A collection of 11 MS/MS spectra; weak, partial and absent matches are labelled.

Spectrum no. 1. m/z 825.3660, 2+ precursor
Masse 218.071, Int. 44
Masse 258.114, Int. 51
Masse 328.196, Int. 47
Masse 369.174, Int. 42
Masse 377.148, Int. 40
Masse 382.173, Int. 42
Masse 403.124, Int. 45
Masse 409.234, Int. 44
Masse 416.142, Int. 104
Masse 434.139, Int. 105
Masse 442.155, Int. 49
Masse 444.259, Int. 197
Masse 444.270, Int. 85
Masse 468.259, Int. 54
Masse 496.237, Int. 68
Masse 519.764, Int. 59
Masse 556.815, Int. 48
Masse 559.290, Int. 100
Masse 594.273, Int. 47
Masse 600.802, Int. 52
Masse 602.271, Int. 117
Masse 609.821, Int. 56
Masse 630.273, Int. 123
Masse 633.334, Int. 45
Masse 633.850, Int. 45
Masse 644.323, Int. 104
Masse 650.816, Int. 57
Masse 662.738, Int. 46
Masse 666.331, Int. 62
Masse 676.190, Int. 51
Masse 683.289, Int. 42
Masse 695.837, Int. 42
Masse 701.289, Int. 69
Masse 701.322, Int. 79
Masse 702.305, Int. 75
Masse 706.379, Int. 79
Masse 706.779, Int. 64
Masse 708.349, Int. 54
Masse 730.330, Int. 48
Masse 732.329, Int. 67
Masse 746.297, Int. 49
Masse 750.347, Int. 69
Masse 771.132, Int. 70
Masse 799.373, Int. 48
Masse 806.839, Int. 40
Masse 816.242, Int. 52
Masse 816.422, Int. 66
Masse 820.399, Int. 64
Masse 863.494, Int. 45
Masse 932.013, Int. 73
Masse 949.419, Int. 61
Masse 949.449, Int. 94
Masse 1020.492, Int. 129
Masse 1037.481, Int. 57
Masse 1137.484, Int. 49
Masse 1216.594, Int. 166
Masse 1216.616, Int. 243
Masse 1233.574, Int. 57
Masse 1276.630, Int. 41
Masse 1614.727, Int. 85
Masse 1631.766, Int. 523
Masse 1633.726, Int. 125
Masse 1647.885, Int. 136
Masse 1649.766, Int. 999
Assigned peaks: 444.259: y_4 | 559.290: y_5 | 820.399: y_7 | 949.449: y_8 | 1020.492: y_9 | 1216.594: y_11 | 666.331: y_12++ | 434.139: b_4 | 701.289: b_7 | 683.289: b_7-H2O
Candidate peptides:
#1 GC[Carbamidomethyl]TDPVAENFDPTAR (prob. 0.90)
Formula: C68H104N20O26S | Bonds covered: 7 of 14

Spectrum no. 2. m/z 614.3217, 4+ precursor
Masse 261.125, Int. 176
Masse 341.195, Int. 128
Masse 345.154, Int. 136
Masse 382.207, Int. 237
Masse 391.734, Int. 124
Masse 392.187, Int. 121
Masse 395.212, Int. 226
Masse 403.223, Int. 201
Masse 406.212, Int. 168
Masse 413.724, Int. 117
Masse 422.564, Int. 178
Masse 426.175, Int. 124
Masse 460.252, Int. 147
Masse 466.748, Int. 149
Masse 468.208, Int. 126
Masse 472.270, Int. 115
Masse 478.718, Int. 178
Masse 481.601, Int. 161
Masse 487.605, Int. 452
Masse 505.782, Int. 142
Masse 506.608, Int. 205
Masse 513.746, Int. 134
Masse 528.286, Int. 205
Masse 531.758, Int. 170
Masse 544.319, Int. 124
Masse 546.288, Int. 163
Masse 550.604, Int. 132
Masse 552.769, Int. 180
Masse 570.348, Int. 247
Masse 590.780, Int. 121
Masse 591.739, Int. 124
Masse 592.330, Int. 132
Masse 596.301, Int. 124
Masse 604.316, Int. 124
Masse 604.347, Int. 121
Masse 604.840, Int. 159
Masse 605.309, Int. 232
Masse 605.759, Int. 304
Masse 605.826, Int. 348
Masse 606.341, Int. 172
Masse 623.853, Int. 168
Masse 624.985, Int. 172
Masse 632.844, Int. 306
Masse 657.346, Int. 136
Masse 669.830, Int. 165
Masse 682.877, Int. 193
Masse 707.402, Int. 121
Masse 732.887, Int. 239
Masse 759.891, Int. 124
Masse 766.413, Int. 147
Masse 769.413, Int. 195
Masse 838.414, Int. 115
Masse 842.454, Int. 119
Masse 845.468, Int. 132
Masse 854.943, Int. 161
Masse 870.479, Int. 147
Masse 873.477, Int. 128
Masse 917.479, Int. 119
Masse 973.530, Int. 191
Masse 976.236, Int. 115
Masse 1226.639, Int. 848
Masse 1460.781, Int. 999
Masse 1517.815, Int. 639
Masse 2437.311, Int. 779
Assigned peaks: 973.530: y_8 | 604.316: y_10++ | 403.223: y_10+++ | 1460.781: y_13 | 487.605: y_13+++ | 766.413: y_14++ | 769.413: b_6 | 413.724: b_7++ | 546.288: b_10++ | 605.309: b_5-NH3 | 732.887: b_14-NH3++
Candidate peptides:
#1 EAVKH[Carbamidomethyl]FGPAPGVPHSHSKPYVR (prob. 0.10)
#2 [Carbamidomethyl]-EAVKHFGPAPGVPHSHSKPYVR (prob. 0.10)
#3 EAVK[Carbamidomethyl]HFGPAPGVPHSHSKPYVR (prob. 0.10)
Localization is not certain.

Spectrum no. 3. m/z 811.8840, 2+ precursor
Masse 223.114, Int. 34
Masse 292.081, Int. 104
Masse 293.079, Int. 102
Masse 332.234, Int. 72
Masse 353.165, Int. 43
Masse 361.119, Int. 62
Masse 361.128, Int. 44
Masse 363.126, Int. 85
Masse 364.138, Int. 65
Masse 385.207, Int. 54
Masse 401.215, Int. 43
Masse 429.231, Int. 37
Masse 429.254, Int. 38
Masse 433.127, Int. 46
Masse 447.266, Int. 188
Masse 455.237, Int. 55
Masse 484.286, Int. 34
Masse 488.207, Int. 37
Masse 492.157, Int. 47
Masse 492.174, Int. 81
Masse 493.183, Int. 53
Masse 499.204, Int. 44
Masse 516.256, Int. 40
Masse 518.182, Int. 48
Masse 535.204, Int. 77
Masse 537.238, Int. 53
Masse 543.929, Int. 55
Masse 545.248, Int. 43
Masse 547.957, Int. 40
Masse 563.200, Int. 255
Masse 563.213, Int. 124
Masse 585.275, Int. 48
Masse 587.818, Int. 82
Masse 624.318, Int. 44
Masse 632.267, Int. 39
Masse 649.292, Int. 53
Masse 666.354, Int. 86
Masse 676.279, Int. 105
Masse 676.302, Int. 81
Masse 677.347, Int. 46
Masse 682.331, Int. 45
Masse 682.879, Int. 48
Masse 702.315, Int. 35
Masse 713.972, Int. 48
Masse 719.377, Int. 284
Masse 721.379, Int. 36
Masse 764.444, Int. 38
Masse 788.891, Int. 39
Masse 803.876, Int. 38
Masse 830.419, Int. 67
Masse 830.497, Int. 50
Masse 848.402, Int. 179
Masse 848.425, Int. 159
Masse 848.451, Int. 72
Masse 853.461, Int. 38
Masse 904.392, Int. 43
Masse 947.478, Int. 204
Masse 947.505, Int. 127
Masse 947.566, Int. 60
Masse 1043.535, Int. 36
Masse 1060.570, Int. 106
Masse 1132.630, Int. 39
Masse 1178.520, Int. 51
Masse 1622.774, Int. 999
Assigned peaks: 332.234: y_3 | 447.266: y_4 | 719.377: y_7 | 848.402: y_8 | 947.478: y_9 | 1060.570: y_10 | 666.354: y_13++ | 292.081: b_2 | 492.157: b_4 | 563.200: b_5 | 676.279: b_6 | 904.392: b_8 | 830.419: y_8-H2O | 1043.535: y_10-NH3 | 535.204: a_5 | 361.119: internal-C[Carbamidomethyl]AE
Candidate peptides:
#1 MC[Carbamidomethyl]AEAIVEGSQN[Deamidated]GKK (prob. 0.95)
Formula: C65H111N19O25S2 | Bonds covered: 8 of 14

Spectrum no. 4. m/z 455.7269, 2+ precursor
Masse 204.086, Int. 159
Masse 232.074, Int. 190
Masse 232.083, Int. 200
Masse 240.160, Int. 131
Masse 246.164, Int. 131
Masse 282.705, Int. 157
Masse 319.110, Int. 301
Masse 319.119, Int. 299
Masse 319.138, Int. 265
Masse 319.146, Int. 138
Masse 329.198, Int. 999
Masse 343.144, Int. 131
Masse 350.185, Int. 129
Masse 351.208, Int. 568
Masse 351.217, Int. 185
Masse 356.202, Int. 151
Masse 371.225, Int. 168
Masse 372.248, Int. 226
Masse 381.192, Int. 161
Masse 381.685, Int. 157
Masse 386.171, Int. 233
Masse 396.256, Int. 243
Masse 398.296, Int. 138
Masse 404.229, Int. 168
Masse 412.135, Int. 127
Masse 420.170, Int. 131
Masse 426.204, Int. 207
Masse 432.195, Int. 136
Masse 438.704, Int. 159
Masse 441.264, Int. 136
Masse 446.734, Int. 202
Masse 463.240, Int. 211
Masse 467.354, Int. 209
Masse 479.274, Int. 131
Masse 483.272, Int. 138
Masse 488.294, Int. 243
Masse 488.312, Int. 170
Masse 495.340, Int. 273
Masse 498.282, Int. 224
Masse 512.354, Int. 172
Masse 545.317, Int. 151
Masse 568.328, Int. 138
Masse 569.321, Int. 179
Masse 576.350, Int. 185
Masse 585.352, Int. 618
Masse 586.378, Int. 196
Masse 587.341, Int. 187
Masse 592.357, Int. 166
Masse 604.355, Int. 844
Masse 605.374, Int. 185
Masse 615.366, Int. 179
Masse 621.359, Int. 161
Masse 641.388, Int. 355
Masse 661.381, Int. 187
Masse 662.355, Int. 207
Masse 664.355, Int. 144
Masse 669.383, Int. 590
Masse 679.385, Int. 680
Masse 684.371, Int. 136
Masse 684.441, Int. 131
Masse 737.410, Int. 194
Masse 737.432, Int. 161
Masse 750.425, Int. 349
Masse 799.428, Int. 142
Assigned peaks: 351.208: y_3 | 479.274: y_4 | 592.357: y_5 | 679.385: y_6 | 750.425: y_7 | 232.074: b_2 | 319.110: b_3 | 432.195: b_4 | 661.381: y_6-H2O | 662.355: y_6-NH3 | 204.086: a_2 | 446.734: parent-H2O++
Candidate peptides:
#1 C[Carbamidomethyl]ASIQKFG (prob. 0.50)
#2 C[Carbamidomethyl]ASLQKFG (prob. 0.50)
The sequence fits with Ile and with Leu.

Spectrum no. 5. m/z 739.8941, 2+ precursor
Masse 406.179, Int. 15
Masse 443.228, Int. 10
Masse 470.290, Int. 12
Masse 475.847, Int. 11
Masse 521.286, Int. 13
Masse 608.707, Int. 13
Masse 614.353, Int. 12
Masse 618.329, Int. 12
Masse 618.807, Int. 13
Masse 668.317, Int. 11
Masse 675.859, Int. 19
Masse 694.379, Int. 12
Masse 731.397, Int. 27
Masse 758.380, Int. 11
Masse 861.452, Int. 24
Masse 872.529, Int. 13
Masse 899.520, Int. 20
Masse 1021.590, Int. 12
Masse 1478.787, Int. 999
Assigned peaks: 861.452: y_8 | 675.859: y_13++ | 406.179: b_4 | 618.329: b_6 | 443.228: y_3-NH3
Candidate peptides:
#1 [Carbamidomethyl]-AYGGVLSGSAVRER (prob. 0.40)

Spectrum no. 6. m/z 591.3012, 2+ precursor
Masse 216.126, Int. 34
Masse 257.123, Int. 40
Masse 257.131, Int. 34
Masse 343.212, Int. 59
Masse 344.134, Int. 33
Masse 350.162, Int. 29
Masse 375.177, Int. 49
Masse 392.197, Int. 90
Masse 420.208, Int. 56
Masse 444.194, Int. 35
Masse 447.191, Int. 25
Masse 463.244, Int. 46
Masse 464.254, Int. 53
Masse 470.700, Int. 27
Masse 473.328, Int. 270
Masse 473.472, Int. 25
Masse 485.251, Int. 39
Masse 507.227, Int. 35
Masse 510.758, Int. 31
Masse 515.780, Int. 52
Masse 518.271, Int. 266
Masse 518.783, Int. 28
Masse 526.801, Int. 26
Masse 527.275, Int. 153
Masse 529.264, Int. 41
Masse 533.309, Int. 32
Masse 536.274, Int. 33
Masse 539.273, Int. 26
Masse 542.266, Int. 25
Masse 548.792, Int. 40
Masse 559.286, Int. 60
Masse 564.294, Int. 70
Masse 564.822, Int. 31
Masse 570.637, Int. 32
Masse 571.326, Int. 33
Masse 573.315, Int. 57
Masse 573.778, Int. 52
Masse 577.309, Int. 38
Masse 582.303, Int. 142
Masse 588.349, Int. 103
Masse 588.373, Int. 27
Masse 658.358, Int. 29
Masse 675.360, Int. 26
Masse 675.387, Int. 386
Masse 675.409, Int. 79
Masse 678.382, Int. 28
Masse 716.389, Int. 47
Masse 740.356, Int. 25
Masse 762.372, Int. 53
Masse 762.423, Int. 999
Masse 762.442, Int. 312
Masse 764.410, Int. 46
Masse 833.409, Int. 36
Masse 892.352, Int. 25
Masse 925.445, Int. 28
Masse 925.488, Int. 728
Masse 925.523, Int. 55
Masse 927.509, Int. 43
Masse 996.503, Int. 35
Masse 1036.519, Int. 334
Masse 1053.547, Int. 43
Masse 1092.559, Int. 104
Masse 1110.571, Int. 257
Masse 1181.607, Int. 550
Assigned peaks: 473.328: y_3 | 588.349: y_4 | 675.387: y_5 | 762.423: y_6 | 925.488: y_7 | 463.244: y_7++ | 1053.547: y_8 | 527.275: y_8++ | 1110.571: y_9 | 257.123: b_3 | 507.227: b_5 | 343.212: y_2-NH3 | 571.326: y_4-NH3 | 658.358: y_5-NH3 | 1036.519: y_8-NH3 | 518.271: y_8-H2O++ | 1092.559: y_9-H2O | 582.303: parent-H2O++ | 1181.607: parent
Candidate peptides:
#1 AGQYSSDLRK[Carbamidomethyl] (prob. 0.70)

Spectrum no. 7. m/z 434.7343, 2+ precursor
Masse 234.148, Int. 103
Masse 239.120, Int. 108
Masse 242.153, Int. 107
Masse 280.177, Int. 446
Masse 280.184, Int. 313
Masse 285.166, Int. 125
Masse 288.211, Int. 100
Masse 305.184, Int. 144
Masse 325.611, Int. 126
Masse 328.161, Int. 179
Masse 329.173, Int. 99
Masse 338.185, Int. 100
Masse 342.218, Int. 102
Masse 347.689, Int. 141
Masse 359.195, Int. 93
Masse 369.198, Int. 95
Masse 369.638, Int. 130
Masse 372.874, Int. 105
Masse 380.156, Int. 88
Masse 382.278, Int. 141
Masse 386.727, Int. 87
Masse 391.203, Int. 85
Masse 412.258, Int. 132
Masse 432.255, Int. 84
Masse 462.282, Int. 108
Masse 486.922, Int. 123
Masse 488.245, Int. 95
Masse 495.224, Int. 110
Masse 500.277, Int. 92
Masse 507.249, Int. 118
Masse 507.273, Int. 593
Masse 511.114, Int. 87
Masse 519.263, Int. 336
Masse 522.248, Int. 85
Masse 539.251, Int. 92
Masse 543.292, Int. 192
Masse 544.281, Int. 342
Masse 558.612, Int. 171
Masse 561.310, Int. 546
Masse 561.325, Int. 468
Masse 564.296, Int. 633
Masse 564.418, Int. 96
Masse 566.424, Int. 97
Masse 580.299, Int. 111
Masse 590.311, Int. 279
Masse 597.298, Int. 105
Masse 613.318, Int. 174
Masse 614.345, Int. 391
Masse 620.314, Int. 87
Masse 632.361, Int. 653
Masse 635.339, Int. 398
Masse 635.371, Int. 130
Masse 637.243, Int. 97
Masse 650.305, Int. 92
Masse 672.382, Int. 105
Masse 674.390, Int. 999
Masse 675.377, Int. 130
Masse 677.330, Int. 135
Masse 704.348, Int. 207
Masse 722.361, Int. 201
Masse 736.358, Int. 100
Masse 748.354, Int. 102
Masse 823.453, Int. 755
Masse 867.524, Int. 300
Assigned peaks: 234.148: y_2 | 305.184: y_3 | 561.310: y_6 | 674.390: y_7 | 507.273: b_4 | 564.296: b_5 | 635.339: b_6 | 722.361: b_7 | 543.292: y_6-H2O | 544.281: y_6-NH3 | 704.348: b_7-H2O | 280.177: a_2
Candidate peptides:
#1 H[Carbamidomethyl]IQAGASK (prob. 0.55)
#2 [Carbamidomethyl]-HIQAGASK (prob. 0.30)
Localization is not certain.

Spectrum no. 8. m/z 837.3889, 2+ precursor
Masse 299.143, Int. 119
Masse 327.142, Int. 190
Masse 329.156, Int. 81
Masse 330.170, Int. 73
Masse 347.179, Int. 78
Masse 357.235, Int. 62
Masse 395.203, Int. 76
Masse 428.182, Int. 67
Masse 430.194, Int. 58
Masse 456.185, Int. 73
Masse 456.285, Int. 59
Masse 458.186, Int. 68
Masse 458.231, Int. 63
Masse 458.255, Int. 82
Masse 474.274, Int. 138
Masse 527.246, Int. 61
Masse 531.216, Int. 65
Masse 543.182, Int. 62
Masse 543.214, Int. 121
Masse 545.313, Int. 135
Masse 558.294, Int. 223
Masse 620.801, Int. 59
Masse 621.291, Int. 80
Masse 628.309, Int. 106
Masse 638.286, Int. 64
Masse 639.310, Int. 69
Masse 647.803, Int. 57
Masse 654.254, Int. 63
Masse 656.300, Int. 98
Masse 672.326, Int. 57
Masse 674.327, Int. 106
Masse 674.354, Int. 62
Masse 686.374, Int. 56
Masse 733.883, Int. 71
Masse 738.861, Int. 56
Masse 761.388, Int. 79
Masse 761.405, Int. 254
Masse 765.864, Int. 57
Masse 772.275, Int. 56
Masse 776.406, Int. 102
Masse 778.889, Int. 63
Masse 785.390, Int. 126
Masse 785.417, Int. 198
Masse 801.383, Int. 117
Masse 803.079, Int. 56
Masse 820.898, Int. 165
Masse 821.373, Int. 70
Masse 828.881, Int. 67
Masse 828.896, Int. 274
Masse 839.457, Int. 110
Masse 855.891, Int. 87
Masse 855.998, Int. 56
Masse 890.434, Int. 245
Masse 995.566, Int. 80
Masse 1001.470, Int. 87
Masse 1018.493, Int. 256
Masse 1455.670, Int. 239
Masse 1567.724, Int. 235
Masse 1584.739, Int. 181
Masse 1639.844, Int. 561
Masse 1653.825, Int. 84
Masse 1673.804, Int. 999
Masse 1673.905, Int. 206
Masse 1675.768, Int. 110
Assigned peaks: 474.274: y_4 | 545.313: y_5 | 674.354: y_6 | 761.388: y_7 | 890.434: y_8 | 1018.493: y_9 | 674.327: y_12++ | 327.142: b_2 | 456.185: b_3 | 543.214: b_4 | 656.300: b_5 | 1584.739: b_13 | 1001.470: y_9-NH3 | 638.286: b_5-H2O | 1567.724: b_13-NH3 | 299.143: a_2 | 428.182: a_3 | 628.309: a_5 | 828.881: parent-NH3++ | 330.170: internal-ESL | 458.231: internal-ESLQ
Candidate peptides:
#1 YYESLQESEAKQQA (prob. 0.99)
Formula: C72H108N18O28 | Bonds covered: 10 of 13

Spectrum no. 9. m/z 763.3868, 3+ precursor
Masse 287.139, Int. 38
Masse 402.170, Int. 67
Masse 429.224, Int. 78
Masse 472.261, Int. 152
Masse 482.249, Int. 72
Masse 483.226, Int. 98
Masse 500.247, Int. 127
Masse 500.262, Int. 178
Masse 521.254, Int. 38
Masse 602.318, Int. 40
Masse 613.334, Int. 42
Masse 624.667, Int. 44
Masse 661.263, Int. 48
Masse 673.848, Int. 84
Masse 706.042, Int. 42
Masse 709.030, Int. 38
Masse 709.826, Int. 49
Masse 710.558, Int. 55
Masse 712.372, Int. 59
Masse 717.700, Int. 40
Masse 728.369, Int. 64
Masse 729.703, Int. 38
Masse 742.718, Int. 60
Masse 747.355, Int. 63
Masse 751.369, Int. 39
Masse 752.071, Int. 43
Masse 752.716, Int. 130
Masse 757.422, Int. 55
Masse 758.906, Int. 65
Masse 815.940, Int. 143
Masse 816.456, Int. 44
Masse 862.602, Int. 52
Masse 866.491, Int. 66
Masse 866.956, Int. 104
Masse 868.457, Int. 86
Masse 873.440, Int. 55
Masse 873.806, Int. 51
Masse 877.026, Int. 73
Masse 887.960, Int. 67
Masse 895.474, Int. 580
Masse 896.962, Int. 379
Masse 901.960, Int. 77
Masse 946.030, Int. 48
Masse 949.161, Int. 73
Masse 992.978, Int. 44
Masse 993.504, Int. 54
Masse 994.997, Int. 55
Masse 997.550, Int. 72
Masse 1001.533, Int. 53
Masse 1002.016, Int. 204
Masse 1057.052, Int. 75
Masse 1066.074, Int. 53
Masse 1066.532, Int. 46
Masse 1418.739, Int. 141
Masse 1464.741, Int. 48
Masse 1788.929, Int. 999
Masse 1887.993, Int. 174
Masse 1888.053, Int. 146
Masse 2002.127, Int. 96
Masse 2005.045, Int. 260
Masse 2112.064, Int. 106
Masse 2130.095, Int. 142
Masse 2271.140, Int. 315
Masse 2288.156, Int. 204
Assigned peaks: none
Candidate peptides: none found

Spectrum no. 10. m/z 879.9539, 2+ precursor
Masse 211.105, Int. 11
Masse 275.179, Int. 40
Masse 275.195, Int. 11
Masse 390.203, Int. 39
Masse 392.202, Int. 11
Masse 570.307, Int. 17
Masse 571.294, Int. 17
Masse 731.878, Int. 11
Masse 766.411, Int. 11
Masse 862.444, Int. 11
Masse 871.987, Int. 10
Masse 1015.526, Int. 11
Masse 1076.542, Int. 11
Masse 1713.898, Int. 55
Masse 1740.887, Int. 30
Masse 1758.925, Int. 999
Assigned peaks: 390.203: y_3 | 1076.542: y_10 | 211.105: b_2-NH3
Candidate peptides:
#1 NLAGDVIGTRTEAAD[Carbamidomethyl]AK (prob. 0.25)
#2 NLAGDVIGTRTE[Carbamidomethyl]AADAK (prob. 0.05)
Localization is not certain.

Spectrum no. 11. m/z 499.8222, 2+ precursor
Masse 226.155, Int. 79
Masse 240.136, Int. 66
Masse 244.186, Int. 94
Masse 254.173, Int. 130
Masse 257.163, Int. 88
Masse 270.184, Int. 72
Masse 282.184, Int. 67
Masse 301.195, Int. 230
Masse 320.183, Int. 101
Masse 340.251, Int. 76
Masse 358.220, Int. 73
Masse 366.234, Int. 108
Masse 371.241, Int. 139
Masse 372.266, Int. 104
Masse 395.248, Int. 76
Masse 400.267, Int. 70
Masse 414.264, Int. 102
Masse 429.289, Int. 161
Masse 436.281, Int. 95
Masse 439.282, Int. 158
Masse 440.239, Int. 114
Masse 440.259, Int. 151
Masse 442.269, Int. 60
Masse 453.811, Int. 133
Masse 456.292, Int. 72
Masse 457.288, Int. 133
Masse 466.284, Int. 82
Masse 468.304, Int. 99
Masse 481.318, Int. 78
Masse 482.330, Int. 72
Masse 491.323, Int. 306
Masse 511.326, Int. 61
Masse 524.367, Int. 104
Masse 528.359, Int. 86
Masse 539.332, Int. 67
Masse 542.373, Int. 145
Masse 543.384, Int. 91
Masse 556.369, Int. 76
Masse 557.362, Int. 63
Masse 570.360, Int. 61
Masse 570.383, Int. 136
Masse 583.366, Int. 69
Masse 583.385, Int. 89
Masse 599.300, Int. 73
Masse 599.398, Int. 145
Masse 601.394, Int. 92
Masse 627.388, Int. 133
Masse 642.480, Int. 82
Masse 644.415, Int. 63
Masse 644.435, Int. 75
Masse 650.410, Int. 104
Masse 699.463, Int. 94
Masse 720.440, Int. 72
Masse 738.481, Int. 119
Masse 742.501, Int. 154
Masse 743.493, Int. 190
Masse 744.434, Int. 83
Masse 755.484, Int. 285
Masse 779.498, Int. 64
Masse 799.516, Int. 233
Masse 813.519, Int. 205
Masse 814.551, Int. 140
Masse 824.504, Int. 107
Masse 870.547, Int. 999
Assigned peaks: 372.266: y_3 | 542.373: y_5 | 742.501: y_7 | 813.519: y_8 | 257.163: b_2 | 457.288: b_4 | 627.388: b_6 | 755.484: b_7 | 226.155: y_2-H2O | 240.136: b_2-NH3 | 440.259: b_4-NH3 | 539.332: b_5-NH3 | 429.289: a_4
Candidate peptides:
#1 K[Carbamidomethyl]ATVVAKPK (prob. 0.40)
#2 [Carbamidomethyl]-KATVVAKPK (prob. 0.15)
#3 KATVVAK[Carbamidomethyl]PK (prob. 0.05)
Localization is not certain.

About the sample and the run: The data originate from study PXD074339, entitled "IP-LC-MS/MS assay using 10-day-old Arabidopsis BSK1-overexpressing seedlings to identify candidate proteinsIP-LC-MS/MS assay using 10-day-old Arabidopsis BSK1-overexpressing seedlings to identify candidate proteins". Organism: Arabidopsis thaliana. The study seeks proteins that interact with the kinase BSK1 in Arabidopsis. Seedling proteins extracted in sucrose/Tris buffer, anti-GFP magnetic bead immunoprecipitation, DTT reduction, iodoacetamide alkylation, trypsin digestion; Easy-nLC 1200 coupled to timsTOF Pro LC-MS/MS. Digestion: trypsin. Instrument and fragmentation method: timsTOF Pro, CID.